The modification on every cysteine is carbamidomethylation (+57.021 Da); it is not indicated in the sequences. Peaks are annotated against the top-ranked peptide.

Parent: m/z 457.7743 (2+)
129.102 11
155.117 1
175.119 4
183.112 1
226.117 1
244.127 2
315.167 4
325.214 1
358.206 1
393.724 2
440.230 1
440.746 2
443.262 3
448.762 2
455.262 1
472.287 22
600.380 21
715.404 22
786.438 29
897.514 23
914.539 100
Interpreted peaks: y1 at 175.119, y4 at 472.287, y5 at 600.380, y6 at 715.404, y6++ at 358.206, y7 at 786.438, y7++ at 393.724, b3 at 315.167, b4 at 443.262, y4-NH3 at 455.262, b2-NH3 at 183.112, precursor-H2O++ at 448.762, precursor at 914.539, internal-DK at 244.127
Peptide call: KADKPTVR (confidence 0.99)
Elemental formula: C39H71N13O12; Calculated monoisotopic mass: 913.5345 Da; Precursor mass error: -0.5 ppm; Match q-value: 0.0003; Protein match: NADH dehydrogenase [ubiquinone] iron-sulfur protein 3, mitochondrial (ND-30, Q9VZU4); Protein positions: 43-50; Precursor neutral mass: 913.534 Da

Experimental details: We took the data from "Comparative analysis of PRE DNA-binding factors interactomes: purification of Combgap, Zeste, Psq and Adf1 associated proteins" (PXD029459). The sample comes from Drosophila melanogaster. The proteins underwent trypsin digestion. Instrument for these spectra: Orbitrap Fusion Lumos.